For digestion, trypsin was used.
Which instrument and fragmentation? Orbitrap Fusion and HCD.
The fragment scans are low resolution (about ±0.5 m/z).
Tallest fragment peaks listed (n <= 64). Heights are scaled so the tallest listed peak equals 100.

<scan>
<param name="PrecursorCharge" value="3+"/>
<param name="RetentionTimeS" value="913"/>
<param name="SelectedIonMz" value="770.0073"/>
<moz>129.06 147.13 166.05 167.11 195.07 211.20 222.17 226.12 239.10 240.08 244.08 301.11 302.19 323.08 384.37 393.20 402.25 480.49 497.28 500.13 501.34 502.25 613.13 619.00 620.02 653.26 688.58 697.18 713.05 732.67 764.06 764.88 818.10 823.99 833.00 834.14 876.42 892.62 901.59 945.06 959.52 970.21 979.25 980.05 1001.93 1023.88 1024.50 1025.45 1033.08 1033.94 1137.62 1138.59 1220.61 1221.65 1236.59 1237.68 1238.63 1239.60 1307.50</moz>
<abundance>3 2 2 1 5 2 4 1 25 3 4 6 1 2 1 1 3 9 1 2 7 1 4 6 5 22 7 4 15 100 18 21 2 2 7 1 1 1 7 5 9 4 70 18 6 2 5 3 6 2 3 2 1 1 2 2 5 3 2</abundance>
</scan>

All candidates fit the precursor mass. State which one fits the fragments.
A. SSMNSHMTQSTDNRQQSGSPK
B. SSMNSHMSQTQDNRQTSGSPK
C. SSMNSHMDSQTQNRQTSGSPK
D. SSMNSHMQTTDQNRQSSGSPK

A (SSMNSHMTQSTDNRQQSGSPK). Per candidate, the matched b and y ions number 16 for A, 10 for B, 10 for C and 14 for D.

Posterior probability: 0.99
Peak identities: 129.06 y1-H2O | 166.05 y3(2+) | 244.08 y2 | 402.25 b4-H2O | 501.34 y9(2+) | 653.26 y12(2+) | 764.06 p-H2O(3+) | 823.99 y15-H2O(2+) | 833.00 y15(2+) | 901.59 y16(2+) | 945.06 y17(2+) | 1001.93 y18(2+) | 1033.08 b19(2+) | 1307.50 b12